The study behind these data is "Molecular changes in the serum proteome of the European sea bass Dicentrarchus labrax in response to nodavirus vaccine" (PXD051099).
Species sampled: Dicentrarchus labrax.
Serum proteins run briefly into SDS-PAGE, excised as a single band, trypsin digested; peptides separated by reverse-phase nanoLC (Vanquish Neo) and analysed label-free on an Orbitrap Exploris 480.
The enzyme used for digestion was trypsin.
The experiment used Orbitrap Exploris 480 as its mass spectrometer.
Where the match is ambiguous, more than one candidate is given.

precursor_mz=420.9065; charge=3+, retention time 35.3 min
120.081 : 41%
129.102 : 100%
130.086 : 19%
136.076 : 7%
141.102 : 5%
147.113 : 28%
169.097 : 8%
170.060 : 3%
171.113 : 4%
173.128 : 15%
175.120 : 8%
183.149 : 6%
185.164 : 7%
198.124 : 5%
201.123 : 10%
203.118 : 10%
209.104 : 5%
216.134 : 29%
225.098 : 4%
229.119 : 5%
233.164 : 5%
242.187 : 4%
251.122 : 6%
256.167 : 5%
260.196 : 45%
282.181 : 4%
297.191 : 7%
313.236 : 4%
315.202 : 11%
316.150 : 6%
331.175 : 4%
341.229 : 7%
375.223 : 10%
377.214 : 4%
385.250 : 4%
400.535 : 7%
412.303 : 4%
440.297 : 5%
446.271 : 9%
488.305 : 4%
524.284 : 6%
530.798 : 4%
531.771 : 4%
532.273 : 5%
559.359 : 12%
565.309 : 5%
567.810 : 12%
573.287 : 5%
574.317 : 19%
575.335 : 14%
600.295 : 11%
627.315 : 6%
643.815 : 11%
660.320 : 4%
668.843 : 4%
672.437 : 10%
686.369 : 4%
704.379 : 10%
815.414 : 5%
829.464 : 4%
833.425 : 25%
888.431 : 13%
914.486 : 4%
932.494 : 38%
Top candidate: LSKVEESLDLK
Posterior probability: 0.99
Close rivals: none found
Modified residues: none
Formula: C55H97N13O20
Calculated monoisotopic mass: 1259.6973 Da
Backbone bonds with an ion: 10 of 10
From protein: Antithrombin-III (serpinc1, A0A8P4GC31)
Order taken from the database: none
Annotation:
120.081 : 41% (unassigned)
129.102 : 100% (y(1)-H2O)
130.086 : 19% (y(1)-NH3)
136.076 : 7% (unassigned)
141.102 : 5% (unassigned)
147.113 : 28% (y(1))
169.097 : 8% (unassigned)
170.060 : 3% (unassigned)
171.113 : 4% (unassigned)
173.128 : 15% (a(2))
175.120 : 8% (unassigned)
183.149 : 6% (unassigned)
185.164 : 7% (unassigned)
198.124 : 5% (unassigned)
201.123 : 10% (b(2))
203.118 : 10% (unassigned)
209.104 : 5% (unassigned)
216.134 : 29% (unassigned)
225.098 : 4% (unassigned)
229.119 : 5% (unassigned)
233.164 : 5% (unassigned)
242.187 : 4% (y(2)-H2O)
251.122 : 6% (unassigned)
256.167 : 5% (unassigned)
260.196 : 45% (y(2))
282.181 : 4% (unassigned)
297.191 : 7% (internal-SKV-H2O)
313.236 : 4% (unassigned)
315.202 : 11% (internal-SKV)
316.150 : 6% (internal-SLD)
331.175 : 4% (unassigned)
341.229 : 7% (unassigned)
375.223 : 10% (y(3))
377.214 : 4% (unassigned)
385.250 : 4% (unassigned)
400.535 : 7% (unassigned)
412.303 : 4% (unassigned)
440.297 : 5% (unassigned)
446.271 : 9% (unassigned)
488.305 : 4% (y(4))
524.284 : 6% (unassigned)
530.798 : 4% (y(9)^2+)
531.771 : 4% (unassigned)
532.273 : 5% (unassigned)
559.359 : 12% (unassigned)
565.309 : 5% (y(10)-H2O^2+)
567.810 : 12% (unassigned)
573.287 : 5% (unassigned)
574.317 : 19% (y(10)^2+)
575.335 : 14% (y(5))
600.295 : 11% (unassigned)
627.315 : 6% (unassigned)
643.815 : 11% (unassigned)
660.320 : 4% (unassigned)
668.843 : 4% (unassigned)
672.437 : 10% (unassigned)
686.369 : 4% (b(6))
704.379 : 10% (y(6))
815.414 : 5% (y(7)-H2O)
829.464 : 4% (unassigned)
833.425 : 25% (y(7))
888.431 : 13% (unassigned)
914.486 : 4% (y(8)-H2O)
932.494 : 38% (y(8))
Further peaks fit a co-eluting peptide: APIIAVTR [z=2] - 169.10 [b(2)], 175.12 [y(1)], 282.18 [b(3)], 446.27 [y(4)], 559.36 [y(5)], 672.44 [y(6)]